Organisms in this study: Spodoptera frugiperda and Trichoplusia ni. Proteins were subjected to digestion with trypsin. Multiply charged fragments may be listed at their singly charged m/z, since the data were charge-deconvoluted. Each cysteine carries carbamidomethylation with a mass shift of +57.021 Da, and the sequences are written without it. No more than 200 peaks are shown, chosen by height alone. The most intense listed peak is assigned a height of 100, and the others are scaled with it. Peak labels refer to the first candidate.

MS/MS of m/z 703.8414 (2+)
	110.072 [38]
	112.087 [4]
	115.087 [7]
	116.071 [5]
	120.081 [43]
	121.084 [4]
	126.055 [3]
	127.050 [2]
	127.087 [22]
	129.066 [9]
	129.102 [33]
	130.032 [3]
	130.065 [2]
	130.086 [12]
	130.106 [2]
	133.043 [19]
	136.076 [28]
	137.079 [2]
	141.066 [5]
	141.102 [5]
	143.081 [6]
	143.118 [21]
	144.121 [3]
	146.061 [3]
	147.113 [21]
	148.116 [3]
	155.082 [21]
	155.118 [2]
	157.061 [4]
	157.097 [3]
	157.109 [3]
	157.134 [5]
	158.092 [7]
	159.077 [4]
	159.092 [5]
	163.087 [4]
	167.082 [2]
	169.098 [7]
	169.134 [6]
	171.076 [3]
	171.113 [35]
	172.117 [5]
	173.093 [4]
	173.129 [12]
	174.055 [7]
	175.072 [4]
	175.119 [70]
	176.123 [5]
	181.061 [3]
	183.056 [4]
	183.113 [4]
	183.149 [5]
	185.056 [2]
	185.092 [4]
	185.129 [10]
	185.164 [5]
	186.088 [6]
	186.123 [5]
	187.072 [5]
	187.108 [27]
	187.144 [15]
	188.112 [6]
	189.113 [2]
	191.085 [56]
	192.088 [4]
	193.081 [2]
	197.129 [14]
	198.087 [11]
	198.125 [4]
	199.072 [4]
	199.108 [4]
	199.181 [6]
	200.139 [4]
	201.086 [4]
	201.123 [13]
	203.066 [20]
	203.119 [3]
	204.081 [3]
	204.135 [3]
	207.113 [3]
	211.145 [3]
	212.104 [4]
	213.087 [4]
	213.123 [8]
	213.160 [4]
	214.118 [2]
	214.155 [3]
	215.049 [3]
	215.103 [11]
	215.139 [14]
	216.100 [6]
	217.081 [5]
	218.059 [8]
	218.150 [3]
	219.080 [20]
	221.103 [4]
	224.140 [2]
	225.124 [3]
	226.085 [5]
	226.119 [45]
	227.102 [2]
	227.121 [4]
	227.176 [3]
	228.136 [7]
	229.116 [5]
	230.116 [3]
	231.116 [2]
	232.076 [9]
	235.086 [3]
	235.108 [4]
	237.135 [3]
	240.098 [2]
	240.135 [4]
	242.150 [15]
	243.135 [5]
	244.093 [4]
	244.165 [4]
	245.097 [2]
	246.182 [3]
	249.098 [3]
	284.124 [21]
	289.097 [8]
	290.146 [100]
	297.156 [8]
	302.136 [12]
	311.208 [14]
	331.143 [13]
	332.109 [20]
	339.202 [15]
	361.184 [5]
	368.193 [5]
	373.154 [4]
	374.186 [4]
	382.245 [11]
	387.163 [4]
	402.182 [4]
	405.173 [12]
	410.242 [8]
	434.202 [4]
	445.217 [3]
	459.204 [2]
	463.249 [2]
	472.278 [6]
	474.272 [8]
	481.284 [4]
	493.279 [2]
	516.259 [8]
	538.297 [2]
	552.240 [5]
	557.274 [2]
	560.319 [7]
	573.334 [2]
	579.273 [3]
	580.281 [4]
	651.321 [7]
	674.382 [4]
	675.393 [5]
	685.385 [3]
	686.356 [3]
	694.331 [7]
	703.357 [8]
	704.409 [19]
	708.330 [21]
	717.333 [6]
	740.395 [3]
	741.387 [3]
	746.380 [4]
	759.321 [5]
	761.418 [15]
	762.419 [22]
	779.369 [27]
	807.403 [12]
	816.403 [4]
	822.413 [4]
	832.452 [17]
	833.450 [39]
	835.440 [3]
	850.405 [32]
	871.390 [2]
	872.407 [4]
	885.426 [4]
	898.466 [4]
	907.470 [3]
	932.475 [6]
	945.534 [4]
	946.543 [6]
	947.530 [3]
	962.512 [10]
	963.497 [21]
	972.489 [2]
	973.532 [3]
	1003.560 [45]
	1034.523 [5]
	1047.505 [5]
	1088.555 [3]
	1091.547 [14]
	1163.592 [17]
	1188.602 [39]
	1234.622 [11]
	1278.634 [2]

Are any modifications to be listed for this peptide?
Yes, modified as follows: oxidation on M1 and deamidation on N12.

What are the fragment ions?
y1 +R = 175.119, y2 +D = 290.146, y3 +N(+0.98) = 405.173, y4 +F = 552.240, y6 +GV = 708.330, y7 +A = 779.369, y8 +A = 850.405, y9 +L = 963.497, y10 +A = 1034.523, y11 +G = 1091.547, y12 +P = 1188.602, b2 +M(+15.99)A = 219.080, b4 +PG = 373.154, b6 +AL = 557.274, y1-H2O = 157.109, y1-NH3 = 158.092, y3-H2O = 387.163, b2-CH4SO = 155.082, b6-CH4SO = 493.279, a2 = 191.085, int. APG = 226.119, int. AGV = 228.136, int. GAL = 242.150, int. APGA = 297.156, int. PGAL = 339.202, int. PGALA = 410.242, R-NH3 immonium = 112.087, F immonium = 120.081, F immonium isotope = 121.084, y1 isotope = 176.123, a2 isotope = 192.088, int. APG isotope = 227.121

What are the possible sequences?
M(+15.99)APGALAAGVFN(+0.98)DR (confident)

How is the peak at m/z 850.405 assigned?
mz=850.405; ion=y8; description=the last 8 residues (AAGVFNDR), charge 1+

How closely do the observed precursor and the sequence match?
The error is +1.6 ppm relative to the theoretical m/z of 703.8403.

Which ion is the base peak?
The signal at m/z 290.146 corresponds to y2, namely the last 2 residues (DR), charge 1+.